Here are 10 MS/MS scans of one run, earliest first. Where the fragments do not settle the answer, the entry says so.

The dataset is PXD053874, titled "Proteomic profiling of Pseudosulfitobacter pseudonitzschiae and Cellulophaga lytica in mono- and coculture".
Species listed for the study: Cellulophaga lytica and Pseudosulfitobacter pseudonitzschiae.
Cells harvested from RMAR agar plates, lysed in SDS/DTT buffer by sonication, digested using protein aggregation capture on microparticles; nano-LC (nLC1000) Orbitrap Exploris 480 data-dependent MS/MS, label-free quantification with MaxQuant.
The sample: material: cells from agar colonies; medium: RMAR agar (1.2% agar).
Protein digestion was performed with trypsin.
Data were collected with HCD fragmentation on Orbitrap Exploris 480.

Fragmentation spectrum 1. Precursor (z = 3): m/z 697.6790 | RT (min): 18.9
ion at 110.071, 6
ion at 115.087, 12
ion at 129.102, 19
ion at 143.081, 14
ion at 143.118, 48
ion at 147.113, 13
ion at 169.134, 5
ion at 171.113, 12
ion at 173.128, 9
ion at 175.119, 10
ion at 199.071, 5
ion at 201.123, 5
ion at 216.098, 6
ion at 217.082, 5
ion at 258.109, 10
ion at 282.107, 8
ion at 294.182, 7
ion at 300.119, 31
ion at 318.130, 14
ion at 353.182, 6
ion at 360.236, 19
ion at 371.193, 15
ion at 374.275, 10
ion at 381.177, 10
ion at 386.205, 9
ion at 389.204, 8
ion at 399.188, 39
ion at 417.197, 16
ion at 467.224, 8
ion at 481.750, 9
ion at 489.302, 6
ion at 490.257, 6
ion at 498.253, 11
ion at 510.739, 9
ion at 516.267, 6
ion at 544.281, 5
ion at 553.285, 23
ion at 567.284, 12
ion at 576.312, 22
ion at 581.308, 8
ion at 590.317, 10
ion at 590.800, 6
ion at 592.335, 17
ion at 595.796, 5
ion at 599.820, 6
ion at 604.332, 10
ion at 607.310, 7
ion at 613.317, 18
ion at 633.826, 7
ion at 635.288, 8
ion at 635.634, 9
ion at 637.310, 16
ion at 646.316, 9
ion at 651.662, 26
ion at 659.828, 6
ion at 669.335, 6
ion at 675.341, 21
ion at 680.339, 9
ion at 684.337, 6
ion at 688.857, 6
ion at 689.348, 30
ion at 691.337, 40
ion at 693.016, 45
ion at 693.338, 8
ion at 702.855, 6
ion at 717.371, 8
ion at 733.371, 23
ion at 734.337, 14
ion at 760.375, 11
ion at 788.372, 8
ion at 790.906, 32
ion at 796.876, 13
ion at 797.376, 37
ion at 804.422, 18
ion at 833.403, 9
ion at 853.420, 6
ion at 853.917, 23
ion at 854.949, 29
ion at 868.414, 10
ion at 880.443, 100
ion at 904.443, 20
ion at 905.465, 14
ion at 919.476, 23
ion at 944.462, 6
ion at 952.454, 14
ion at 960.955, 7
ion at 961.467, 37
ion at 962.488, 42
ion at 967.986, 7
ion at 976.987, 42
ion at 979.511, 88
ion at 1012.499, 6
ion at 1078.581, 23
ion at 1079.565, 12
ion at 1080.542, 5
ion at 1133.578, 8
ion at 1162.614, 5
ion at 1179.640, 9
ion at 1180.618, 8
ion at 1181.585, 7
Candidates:
#1 GLNTIC[+71.0371]THTGEVEDKQFK - outside chance
Measured neutral mass: 2090.015 Da
Fragment ions: {"110.071": "imm. H", "129.102": "y1-H2O", "143.118": "a2", "147.113": "y1", "171.113": "b2", "294.182": "y2", "386.205": "b4", "590.800": "y10++", "788.372": "y13-NH3++", "796.876": "y13++", "853.420": "y14++", "952.454": "y16-NH3++", "960.955": "y16++", "1012.499": "b9"}

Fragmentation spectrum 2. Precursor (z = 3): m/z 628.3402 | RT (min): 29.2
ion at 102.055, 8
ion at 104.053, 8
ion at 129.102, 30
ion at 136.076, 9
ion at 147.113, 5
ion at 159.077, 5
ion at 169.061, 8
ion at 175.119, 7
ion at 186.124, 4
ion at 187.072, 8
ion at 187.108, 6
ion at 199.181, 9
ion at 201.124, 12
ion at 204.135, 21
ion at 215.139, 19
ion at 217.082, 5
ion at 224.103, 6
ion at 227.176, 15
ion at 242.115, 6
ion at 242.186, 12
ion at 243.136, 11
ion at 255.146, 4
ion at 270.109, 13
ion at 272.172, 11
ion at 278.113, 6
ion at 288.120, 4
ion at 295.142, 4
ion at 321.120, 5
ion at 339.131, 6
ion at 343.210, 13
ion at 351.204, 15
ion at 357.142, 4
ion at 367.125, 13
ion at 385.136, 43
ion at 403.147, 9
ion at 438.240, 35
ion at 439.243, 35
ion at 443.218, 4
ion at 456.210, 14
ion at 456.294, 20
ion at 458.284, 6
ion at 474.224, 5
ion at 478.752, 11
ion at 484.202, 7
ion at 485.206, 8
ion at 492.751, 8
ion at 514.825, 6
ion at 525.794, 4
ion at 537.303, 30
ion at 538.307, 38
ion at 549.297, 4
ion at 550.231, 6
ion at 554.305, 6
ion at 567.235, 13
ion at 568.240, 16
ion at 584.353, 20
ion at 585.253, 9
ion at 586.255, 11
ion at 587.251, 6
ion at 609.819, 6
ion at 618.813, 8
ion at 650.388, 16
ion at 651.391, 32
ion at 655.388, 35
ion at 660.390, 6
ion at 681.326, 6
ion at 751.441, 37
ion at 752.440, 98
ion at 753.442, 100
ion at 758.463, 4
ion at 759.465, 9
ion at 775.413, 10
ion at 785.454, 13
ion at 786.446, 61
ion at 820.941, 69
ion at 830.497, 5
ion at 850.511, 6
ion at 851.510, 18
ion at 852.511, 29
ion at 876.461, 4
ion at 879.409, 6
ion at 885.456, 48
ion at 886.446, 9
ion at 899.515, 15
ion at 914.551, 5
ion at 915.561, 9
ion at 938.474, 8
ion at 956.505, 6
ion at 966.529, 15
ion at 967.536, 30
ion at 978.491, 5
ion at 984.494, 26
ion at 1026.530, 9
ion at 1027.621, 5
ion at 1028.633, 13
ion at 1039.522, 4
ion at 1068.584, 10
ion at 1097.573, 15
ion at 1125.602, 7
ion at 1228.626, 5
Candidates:
#1 IESMRPNGVLMAQIAPR - secure
Calculated monoisotopic mass: 1881.9917 Da; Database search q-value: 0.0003; Measured neutral mass: 1881.999 Da; Stretches of unproven order: S3-G8
Fragment ions: {"102.055": "imm. E", "104.053": "imm. M", "175.119": "y1", "215.139": "a2", "243.136": "b2", "255.146": "y2-NH3", "272.172": "y2", "343.210": "y3", "443.218": "b8++", "456.294": "y4", "492.751": "b9++", "549.297": "b10++", "584.353": "y5", "655.388": "y6", "820.941": "y15++", "876.461": "y16-H2O++", "885.456": "y16++", "899.515": "y8", "956.505": "a9", "984.494": "b9", "1097.573": "b10", "1228.626": "b11"}

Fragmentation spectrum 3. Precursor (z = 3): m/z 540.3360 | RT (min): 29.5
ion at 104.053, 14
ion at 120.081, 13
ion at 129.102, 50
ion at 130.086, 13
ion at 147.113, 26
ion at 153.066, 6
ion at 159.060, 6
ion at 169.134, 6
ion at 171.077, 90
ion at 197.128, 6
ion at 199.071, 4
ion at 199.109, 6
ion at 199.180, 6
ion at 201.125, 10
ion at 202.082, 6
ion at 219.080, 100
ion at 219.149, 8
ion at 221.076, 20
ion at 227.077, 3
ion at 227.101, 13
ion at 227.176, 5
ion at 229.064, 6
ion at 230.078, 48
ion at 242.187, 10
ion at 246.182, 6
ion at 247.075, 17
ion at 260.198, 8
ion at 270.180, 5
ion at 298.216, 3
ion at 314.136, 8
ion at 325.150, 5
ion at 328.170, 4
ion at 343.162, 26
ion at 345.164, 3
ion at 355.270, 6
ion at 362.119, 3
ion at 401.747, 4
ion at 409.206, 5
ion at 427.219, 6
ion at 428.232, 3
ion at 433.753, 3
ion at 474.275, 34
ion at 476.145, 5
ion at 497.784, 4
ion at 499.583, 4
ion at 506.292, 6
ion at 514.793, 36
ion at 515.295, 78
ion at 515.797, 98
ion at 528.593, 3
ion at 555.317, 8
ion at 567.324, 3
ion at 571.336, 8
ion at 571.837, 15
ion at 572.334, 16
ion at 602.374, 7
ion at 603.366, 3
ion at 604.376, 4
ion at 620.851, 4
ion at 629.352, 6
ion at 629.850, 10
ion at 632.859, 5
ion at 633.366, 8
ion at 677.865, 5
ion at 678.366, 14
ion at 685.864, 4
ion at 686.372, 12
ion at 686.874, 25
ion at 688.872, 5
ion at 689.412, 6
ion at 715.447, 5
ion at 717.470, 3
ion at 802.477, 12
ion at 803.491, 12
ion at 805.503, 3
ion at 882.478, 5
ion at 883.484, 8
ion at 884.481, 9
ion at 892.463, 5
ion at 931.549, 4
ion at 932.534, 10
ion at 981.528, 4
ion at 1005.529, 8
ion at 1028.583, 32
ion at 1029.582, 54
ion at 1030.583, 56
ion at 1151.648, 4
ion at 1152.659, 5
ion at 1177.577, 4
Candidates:
#1 LKILAVDDHQLILK - favoured
Measured neutral mass: 1617.986 Da
Fragment ions: {"129.102": "y1-H2O", "130.086": "y1-NH3", "147.113": "y1", "169.134": "b3-H2O++", "242.187": "b2", "260.198": "y2", "355.270": "b3", "433.753": "y7++", "567.324": "b10++", "632.859": "y11++", "633.366": "y11++ 13C", "689.412": "y12++", "981.528": "y8", "1151.648": "y10", "1152.659": "y10 13C"}

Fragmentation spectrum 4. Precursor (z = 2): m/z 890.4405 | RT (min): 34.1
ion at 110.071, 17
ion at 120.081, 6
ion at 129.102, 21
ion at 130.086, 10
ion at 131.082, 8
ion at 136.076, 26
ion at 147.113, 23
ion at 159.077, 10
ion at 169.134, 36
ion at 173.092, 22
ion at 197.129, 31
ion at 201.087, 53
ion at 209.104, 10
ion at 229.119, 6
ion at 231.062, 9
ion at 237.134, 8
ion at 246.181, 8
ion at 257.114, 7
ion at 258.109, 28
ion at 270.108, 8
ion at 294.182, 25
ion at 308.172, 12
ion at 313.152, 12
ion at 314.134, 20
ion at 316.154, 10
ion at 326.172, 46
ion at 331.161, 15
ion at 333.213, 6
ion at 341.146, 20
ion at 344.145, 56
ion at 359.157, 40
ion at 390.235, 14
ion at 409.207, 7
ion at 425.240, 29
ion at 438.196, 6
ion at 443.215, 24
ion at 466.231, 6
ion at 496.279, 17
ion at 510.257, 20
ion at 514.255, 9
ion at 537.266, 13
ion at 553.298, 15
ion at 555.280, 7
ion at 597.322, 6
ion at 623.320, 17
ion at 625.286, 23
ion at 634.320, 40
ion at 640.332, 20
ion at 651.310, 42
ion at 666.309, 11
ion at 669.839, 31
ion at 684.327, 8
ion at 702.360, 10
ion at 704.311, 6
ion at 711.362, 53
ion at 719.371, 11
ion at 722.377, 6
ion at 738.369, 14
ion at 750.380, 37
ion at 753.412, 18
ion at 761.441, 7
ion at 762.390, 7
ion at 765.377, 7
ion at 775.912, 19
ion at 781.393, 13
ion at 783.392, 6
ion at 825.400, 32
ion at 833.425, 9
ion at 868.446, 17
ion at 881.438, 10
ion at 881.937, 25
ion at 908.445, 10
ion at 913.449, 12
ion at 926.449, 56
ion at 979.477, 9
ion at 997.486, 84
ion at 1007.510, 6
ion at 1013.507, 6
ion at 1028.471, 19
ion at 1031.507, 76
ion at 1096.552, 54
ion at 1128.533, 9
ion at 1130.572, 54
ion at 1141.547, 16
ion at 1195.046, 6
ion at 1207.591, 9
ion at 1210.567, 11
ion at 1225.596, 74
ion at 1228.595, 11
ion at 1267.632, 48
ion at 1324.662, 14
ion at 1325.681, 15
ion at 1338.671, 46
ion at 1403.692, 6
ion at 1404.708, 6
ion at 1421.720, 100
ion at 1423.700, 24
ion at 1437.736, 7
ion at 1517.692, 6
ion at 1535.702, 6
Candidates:
#1 AEGTPVEVATSIDTDFK - secure
Calculated monoisotopic mass: 1778.8574 Da; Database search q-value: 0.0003; Measured neutral mass: 1778.866 Da; Stretches of unproven order: A1-E2
Fragment ions: {"120.081": "imm. F", "129.102": "y1-H2O", "130.086": "y1-NH3", "131.082": "GT-CO internal", "147.113": "y1", "159.077": "GT internal", "169.134": "PV-CO internal", "173.092": "a2", "197.129": "PV internal", "201.087": "b2", "229.119": "VE internal", "258.109": "b3", "294.182": "y2", "316.154": "SID internal", "326.172": "PVE internal", "331.161": "a4", "341.146": "b4-H2O", "359.157": "b4", "409.207": "y3", "425.240": "PVEV internal", "438.196": "b5-H2O", "496.279": "PVEVA internal", "510.257": "y4", "537.266": "b6-H2O", "555.280": "b6", "597.322": "PVEVAT internal", "625.286": "y5", "666.309": "b7-H2O", "684.327": "b7", "702.360": "y13-H2O++", "711.362": "y13++", "738.369": "y6", "765.377": "b8-H2O", "781.393": "y15-H2O++", "783.392": "b8", "825.400": "y7", "881.438": "parent-H2O++", "908.445": "y8-H2O", "926.449": "y8", "979.477": "y9-H2O", "997.486": "y9", "1096.552": "y10", "1207.591": "y11-H2O", "1225.596": "y11", "1324.662": "y12", "1421.720": "y13"}

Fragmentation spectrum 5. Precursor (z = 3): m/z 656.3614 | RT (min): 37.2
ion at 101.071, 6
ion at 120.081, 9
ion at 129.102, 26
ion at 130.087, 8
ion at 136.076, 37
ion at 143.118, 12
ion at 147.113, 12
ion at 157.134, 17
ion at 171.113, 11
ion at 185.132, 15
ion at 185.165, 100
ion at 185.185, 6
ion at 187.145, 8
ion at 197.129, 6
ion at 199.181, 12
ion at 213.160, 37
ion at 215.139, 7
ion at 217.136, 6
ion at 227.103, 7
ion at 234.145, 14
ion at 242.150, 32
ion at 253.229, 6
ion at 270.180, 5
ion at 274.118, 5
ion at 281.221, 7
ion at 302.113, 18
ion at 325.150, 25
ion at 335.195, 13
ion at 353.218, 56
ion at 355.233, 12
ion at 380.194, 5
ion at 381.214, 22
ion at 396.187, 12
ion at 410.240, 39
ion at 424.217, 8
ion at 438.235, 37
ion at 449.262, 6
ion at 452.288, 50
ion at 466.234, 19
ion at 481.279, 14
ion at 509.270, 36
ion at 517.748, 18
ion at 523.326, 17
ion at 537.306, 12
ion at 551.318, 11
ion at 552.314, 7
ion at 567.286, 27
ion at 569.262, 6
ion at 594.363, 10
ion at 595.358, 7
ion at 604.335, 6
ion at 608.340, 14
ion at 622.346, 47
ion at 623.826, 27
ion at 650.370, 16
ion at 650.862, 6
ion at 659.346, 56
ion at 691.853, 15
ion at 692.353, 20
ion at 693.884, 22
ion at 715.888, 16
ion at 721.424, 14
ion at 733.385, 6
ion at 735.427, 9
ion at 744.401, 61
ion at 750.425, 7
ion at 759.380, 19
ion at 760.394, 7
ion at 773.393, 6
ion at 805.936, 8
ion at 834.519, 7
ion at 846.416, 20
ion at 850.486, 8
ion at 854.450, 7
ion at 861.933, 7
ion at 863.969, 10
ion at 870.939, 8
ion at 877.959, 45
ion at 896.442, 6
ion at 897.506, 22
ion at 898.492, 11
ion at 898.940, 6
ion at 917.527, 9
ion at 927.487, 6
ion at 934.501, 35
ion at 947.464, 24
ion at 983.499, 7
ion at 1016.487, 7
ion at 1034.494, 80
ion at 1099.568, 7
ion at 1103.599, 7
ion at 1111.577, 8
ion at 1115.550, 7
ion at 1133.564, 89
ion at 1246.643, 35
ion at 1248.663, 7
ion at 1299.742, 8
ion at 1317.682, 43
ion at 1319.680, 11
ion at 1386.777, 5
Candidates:
#1 VLN[Ammonia-loss]GLGIAIVSTSHGVMTSK - favoured
Measured neutral mass: 1966.062 Da
Fragment ions: {"129.102": "y1-H2O", "130.087": "y1-NH3", "143.118": "GL-CO internal", "147.113": "y1", "171.113": "GL internal", "185.165": "a2", "213.160": "b2", "234.145": "y2", "242.150": "GIA internal", "325.150": "N[Ammonia-loss]GLG internal", "335.195": "y3", "355.233": "LGIA internal", "380.194": "y7++", "381.214": "LN[Ammonia-loss]GL internal", "466.234": "y4", "517.748": "y10++", "537.306": "b6", "567.286": "y11++", "623.826": "y12++", "659.346": "y13++", "715.888": "y14++", "721.424": "b8", "744.401": "y15++", "759.380": "y7", "846.416": "y8", "877.959": "y18++", "934.501": "y19++", "947.464": "y9", "1016.487": "y10-H2O", "1034.494": "y10", "1115.550": "y11-H2O", "1133.564": "y11", "1246.643": "y12", "1317.682": "y13"}

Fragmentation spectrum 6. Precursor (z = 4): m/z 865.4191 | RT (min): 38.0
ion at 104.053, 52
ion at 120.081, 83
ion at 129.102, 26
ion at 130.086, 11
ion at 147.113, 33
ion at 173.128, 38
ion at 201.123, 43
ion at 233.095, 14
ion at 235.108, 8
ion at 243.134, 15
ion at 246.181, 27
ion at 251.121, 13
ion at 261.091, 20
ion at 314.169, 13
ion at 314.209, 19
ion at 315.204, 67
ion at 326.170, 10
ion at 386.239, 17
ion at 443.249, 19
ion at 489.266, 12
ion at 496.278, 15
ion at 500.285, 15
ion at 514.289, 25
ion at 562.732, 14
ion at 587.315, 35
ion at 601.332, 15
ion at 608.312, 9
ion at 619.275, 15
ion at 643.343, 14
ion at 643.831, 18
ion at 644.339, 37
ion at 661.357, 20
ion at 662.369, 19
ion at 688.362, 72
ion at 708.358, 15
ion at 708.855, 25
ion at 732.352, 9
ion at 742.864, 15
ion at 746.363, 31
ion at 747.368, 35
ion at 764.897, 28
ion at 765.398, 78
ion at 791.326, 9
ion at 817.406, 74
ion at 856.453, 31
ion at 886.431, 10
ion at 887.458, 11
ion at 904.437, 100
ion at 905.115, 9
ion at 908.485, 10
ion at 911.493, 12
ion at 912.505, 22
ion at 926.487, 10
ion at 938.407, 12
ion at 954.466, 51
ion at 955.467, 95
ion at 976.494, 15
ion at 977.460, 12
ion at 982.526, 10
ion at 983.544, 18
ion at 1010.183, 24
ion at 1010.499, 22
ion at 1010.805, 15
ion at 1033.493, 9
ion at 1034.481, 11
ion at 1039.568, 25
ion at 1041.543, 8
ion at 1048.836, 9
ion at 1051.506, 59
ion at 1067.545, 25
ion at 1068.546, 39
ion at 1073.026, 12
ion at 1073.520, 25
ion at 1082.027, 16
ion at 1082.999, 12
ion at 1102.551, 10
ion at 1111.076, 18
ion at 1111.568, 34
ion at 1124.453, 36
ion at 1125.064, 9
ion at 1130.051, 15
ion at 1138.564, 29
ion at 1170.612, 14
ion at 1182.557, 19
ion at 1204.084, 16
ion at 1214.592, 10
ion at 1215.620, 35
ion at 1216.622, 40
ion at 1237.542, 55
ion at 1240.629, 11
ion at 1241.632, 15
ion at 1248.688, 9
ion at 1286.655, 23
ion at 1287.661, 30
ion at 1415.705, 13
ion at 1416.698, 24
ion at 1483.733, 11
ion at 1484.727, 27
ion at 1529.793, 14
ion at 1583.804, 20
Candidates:
#1 AMEASDKEFGELPGVLKGN[Deamidated]TSLMFSETSNAPAK via the M+1 peak - probable
Calculated monoisotopic mass: 3456.6429 Da; Measured neutral mass: 3457.647 Da (M+1 peak); Stretches of unproven order: A1-S5, D6-N19, T20-S21, P31-A32
Fragment ions: {"104.053": "imm. M", "120.081": "imm. F", "129.102": "y1-H2O", "130.086": "y1-NH3", "147.113": "y1", "201.123": "y2-NH3", "315.204": "y3", "386.239": "y4", "500.285": "y5", "587.315": "y6", "688.362": "y7", "817.406": "y8", "886.431": "y9-H2O", "904.437": "y9", "1033.493": "y10-H2O", "1034.481": "y10-NH3", "1051.506": "y10", "1073.026": "b21-H2O++", "1073.520": "b21-NH3++", "1082.027": "b21++", "1130.051": "b22-NH3++", "1138.564": "b22++", "1182.557": "y11", "1204.084": "b23++", "1216.622": "y24-NH3++", "1483.733": "y14", "1484.727": "y28++"}

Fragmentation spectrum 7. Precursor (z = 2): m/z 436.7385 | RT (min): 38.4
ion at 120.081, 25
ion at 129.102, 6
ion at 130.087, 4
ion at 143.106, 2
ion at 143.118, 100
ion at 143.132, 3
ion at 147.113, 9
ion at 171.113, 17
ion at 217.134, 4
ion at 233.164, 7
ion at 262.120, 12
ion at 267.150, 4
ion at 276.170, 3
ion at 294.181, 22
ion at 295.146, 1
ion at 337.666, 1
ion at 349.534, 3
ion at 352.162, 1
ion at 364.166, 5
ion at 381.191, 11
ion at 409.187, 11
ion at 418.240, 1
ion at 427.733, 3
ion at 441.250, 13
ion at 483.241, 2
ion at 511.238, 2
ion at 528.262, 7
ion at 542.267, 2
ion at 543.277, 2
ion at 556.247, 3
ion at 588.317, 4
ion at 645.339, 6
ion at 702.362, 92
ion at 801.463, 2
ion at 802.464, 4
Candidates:
#1 GLGGFFFK - secure
Calculated monoisotopic mass: 871.4592 Da; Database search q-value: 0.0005; Measured neutral mass: 871.462 Da; Stretches of unproven order: G1-L2
Fragment ions: {"120.081": "imm. F", "129.102": "y1-H2O", "130.087": "y1-NH3", "143.118": "a2", "147.113": "y1", "171.113": "b2", "262.120": "GGF internal", "267.150": "FF-CO internal", "276.170": "y2-H2O", "294.181": "y2", "295.146": "FF internal", "409.187": "GGFF internal", "427.733": "parent-H2O++", "441.250": "y3", "588.317": "y4", "645.339": "y5", "702.362": "y6"}

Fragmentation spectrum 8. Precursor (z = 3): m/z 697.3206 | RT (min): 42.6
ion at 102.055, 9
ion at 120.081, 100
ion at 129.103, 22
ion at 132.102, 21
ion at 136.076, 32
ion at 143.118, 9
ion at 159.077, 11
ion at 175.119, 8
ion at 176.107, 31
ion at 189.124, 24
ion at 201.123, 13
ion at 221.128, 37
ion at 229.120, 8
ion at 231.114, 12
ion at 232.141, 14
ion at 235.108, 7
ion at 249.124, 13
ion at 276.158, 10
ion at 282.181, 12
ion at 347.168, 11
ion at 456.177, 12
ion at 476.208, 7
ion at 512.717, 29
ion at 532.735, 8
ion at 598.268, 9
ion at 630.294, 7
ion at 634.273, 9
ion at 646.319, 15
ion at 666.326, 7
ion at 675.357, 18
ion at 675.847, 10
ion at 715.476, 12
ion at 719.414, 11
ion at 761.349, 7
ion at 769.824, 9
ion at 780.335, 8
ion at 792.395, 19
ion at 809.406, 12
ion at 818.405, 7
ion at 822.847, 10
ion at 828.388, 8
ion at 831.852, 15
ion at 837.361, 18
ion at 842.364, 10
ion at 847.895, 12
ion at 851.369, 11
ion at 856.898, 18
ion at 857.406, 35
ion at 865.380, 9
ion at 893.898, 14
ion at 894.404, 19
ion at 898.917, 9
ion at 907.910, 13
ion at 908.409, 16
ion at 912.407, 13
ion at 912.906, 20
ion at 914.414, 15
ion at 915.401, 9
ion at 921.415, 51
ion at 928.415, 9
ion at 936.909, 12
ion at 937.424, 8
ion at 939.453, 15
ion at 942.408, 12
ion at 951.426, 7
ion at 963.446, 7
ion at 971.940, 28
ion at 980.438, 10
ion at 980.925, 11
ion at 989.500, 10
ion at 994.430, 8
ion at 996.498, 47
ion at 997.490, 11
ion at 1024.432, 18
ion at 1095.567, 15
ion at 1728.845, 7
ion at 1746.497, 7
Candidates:
#1 FTEGIQFKDPYSSYISGL with a calcium ion in place of two protons (+37.947 Da) (unlocalised) - probable
Measured neutral mass: 2088.940 Da
Fragment ions: {"102.055": "imm. E", "120.081": "imm. F", "132.102": "y1", "136.076": "imm. Y", "189.124": "y2", "201.123": "IS internal", "221.128": "a2", "231.114": "b2-H2O", "249.124": "b2", "276.158": "y3", "634.273": "y11++", "769.824": "b13++", "828.388": "y14++", "842.364": "b14-H2O++", "847.895": "y15-H2O++", "851.369": "b14++", "856.898": "y15++", "857.406": "y15++ 13C", "907.910": "b15++", "908.409": "b15++ 13C", "912.407": "y16-H2O++", "912.906": "y16-NH3++", "921.415": "y16++", "942.408": "b16-H2O++", "951.426": "b16++", "963.446": "y17-NH3++", "971.940": "y17++"}

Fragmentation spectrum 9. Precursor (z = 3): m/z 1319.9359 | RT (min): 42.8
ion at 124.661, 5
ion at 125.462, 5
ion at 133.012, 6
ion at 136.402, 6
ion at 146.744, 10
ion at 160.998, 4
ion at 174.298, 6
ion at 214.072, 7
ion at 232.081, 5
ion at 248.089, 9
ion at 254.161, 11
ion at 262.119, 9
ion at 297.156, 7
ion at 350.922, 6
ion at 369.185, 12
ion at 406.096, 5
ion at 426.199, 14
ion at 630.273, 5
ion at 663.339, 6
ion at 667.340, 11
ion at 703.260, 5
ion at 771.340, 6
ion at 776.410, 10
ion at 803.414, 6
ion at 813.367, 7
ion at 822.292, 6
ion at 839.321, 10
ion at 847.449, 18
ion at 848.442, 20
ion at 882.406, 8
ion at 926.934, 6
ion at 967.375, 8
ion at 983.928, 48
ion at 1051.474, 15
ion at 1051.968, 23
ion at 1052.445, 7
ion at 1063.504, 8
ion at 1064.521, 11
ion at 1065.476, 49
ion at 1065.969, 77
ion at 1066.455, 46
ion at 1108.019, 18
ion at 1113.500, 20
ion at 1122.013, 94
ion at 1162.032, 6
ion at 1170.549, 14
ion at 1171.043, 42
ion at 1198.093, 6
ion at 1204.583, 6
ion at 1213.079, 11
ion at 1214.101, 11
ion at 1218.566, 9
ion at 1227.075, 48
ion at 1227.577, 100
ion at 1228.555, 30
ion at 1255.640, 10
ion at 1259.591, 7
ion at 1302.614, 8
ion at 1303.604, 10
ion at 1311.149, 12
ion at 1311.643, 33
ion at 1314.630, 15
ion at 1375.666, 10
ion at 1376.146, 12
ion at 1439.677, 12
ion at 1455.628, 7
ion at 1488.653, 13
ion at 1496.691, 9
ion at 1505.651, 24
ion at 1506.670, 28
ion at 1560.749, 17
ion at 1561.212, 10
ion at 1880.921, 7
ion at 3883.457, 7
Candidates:
#1 RPDFFLATDNYDSATHDYLPIPAQELQTNDNFND - probable
Calculated monoisotopic mass: 3956.7766 Da; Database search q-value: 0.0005; Measured neutral mass: 3956.786 Da; Stretches of unproven order: R1-P2, F4-L6, T8-D9, N10-D12, S13-D17, P22-E25, T28-F32, N33-D34
Fragment ions: {"248.089": "y2", "254.161": "b2", "297.156": "PAQ internal", "369.185": "b3", "426.199": "PAQE internal", "667.340": "PAQELQ internal", "776.410": "b6", "822.292": "y7-NH3", "839.321": "y7", "847.449": "b7", "967.375": "y8", "983.928": "b17++", "1063.504": "b9", "1065.476": "b18++", "1065.969": "b18++ 13C", "1113.500": "b19-NH3++", "1122.013": "b19++", "1162.032": "b20-NH3++", "1170.549": "b20++", "1218.566": "b21-NH3++", "1227.075": "b21++", "1227.577": "b21++ 13C", "1302.614": "b23-NH3++", "1439.677": "b25++", "1455.628": "b12", "1488.653": "y13-NH3", "1505.651": "y13"}

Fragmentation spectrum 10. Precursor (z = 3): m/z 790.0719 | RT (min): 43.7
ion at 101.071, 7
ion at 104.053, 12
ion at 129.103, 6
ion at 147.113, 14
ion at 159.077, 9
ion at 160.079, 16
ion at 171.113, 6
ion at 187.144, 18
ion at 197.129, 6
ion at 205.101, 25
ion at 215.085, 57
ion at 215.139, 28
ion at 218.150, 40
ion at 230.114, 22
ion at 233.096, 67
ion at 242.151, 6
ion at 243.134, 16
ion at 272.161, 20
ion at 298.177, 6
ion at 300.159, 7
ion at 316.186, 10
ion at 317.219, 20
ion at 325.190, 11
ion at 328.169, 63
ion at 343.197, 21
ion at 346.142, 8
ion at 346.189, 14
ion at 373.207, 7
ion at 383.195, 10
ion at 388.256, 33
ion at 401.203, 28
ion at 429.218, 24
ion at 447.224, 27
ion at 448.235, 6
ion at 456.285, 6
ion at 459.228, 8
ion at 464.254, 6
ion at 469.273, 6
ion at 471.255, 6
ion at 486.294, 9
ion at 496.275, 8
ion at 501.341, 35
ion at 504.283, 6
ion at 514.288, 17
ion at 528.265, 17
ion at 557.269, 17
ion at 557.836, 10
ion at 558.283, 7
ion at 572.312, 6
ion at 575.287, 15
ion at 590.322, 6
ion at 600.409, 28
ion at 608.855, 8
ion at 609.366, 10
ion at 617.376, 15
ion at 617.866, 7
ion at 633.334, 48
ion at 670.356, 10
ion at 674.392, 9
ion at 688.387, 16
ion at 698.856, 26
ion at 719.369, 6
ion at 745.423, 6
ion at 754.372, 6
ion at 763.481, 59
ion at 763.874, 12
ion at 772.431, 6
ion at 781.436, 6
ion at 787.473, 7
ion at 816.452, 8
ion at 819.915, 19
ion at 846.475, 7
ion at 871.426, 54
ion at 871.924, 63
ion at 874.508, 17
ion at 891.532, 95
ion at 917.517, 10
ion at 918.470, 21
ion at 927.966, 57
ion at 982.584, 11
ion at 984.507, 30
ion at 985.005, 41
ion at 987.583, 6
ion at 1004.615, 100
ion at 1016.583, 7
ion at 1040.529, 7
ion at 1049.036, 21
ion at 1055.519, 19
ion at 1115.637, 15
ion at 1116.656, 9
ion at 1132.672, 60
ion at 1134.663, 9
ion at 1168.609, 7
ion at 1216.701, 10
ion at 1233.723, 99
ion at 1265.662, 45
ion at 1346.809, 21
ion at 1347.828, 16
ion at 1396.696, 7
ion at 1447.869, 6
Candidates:
#1 TGLELLCLEMPIHQAESQVTR - probable
Measured neutral mass: 2367.194 Da
Fragment ions: {"101.071": "imm. Q", "104.053": "imm. M", "159.077": "b2", "272.161": "b3", "346.142": "CLE internal", "373.207": "a4", "383.195": "b4-H2O", "401.203": "b4", "459.228": "ELLC internal", "486.294": "a5", "496.275": "b5-H2O", "514.288": "b5", "528.265": "y9++", "572.312": "y5-H2O", "590.322": "y5", "609.366": "b6-H2O", "633.334": "y11++", "698.856": "y12++", "719.369": "y6", "754.372": "y13-H2O++", "819.915": "y14++", "871.426": "y15++", "871.924": "y15++ 13C", "918.470": "y8", "927.966": "y16++", "984.507": "y17++", "985.005": "y17++ 13C", "1049.036": "y18++", "1055.519": "y9", "1168.609": "y10", "1265.662": "y11", "1396.696": "y12"}